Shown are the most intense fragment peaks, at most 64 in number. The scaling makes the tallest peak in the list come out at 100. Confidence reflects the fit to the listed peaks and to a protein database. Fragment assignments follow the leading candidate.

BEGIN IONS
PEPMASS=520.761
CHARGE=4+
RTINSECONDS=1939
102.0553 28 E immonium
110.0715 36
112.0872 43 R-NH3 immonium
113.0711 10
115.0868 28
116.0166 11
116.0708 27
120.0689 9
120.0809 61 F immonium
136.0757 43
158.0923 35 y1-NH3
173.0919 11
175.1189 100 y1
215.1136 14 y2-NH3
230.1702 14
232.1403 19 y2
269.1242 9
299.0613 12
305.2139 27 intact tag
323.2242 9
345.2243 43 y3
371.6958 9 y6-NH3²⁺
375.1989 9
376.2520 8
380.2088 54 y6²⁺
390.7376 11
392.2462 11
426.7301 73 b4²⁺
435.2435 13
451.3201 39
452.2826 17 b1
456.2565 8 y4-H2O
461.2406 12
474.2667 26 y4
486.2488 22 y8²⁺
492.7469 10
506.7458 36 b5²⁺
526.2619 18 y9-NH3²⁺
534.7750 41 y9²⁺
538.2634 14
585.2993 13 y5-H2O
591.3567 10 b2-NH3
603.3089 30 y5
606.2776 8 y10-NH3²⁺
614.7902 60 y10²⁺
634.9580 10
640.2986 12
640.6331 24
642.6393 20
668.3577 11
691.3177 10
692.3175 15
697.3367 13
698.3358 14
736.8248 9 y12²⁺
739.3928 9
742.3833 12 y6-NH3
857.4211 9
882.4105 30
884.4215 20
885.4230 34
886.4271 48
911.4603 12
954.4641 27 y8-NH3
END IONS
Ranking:
1) [TMTpro]-FREDC[Carbamidomethyl]PPDREELGR - 99%
Mods: a TMTpro tag on the N-terminus and carbamidomethylation on C5; Formula: C81[13C]7H139N25[15N]2O29S; Calculated mass: 2079.0128 Da; Explained intensity: 57%; Backbone bonds with an ion: 11 of 13; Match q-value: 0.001; Taxon: Homo sapiens; Neutral mass: 2079.015 Da

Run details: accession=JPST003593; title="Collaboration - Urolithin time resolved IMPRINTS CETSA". The sample was sourced from Homo sapiens. The sample: strain: HEK293; material: cells; fraction: 2. Proteins were subjected to digestion with trypsin. Acquired on Q Exactive with HCD.